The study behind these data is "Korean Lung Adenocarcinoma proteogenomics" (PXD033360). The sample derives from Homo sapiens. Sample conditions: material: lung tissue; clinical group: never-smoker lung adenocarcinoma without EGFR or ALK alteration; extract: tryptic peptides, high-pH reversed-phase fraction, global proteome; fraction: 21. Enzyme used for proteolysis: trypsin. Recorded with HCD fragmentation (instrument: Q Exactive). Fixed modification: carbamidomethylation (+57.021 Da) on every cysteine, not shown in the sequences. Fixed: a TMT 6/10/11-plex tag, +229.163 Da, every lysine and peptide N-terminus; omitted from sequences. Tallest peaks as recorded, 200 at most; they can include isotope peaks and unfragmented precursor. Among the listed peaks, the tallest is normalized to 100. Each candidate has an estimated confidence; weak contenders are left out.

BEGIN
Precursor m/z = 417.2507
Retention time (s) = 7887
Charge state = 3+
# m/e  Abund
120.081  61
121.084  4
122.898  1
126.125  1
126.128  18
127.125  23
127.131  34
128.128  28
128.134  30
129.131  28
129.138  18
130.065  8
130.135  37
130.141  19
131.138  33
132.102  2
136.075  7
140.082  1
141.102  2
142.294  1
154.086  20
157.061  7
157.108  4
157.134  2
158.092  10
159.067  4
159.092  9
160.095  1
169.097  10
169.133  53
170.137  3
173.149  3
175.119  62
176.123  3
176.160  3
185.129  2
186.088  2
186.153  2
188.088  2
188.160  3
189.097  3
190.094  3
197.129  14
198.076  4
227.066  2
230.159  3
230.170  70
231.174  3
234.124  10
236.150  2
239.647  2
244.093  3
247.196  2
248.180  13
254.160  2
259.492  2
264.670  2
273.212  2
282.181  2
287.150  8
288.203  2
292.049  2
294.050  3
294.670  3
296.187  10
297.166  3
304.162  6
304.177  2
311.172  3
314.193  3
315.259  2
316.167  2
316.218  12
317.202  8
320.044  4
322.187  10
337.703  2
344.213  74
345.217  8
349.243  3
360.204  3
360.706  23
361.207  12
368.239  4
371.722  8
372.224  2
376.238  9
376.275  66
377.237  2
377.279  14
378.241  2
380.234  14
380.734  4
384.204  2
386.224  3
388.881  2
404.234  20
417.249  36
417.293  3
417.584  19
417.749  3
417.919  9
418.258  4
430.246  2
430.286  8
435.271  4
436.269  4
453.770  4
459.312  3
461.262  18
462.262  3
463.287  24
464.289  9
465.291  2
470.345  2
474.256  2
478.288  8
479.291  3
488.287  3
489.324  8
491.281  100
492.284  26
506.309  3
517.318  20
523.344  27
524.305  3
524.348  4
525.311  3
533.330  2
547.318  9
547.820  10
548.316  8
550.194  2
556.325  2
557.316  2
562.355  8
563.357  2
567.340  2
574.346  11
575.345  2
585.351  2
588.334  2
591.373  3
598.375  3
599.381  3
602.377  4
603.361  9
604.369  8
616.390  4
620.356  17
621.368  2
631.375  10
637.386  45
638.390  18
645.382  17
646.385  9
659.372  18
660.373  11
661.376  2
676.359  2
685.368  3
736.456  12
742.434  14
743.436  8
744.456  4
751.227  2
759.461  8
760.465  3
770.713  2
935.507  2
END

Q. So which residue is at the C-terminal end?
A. Arginine, written R.

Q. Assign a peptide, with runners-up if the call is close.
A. NFPAIFRR, 99%

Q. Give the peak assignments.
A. 175.119 [y1], 478.288 [y3], 239.647 [y3²⁺], 591.373 [y4], 296.187 [y4²⁺], 759.461 [y6], 380.234 [y6²⁺], 453.770 [y7²⁺], 344.213 [b1], 491.281 [b2], 588.334 [b3], 659.372 [b4], 157.108 [y1-H2O], 158.092 [y1-NH3], 314.193 [y2-NH3], 461.262 [y3-NH3], 574.346 [y4-NH3], 645.382 [y5-NH3], 742.434 [y6-NH3], 371.722 [y6-NH3²⁺], 474.256 [b2-NH3], 316.218 [a1], 463.287 [a2], 631.375 [a4], 417.249 [prec³⁺], 141.102 [PA-CO internal], 157.134 [AI-CO internal], 169.097 [PA internal], 185.129 [AI internal], 282.181 [PAI internal], 304.177 [FR internal], 316.167 [FPA internal], 585.351 [PAIFR internal], 120.081 [F immonium], 230.170 [tag ion], 126.125 [reporter ion], 126.128 [reporter ion], 127.125 [reporter ion], 127.131 [reporter ion], 128.128 [reporter ion], 128.134 [reporter ion], 129.131 [reporter ion], 129.138 [reporter ion], 130.135 [reporter ion], 130.141 [reporter ion], 131.138 [reporter ion], 121.084 [F immonium M+1], 176.123 [y1 M+1], 231.174 [tag ion M+1], 345.217 [b1 M+1], 372.224 [y6-NH3²⁺ M+1], 380.734 [y6²⁺ M+1], 417.584 [prec³⁺ M+1], 417.919 [prec³⁺ M+2], 462.262 [y3-NH3 M+1], 464.289 [a2 M+1], 465.291 [a2 M+2], 479.291 [y3 M+1], 492.284 [b2 M+1], 575.345 [y4-NH3 M+1], 646.385 [y5-NH3 M+1], 660.373 [b4 M+1], 661.376 [b4 M+2], 743.436 [y6-NH3 M+1], 760.465 [y6 M+1]

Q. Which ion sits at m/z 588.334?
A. It is b3 at m/z 588.334: the first 3 residues (NFP), charge 1+.

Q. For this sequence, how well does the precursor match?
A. Calculation gives m/z 417.2504, hence an error of +0.7 ppm.

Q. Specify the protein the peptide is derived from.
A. tRNA (guanine-N(7)-)-methyltransferase (METTL1, Q9UBP6), residues 251 to 258.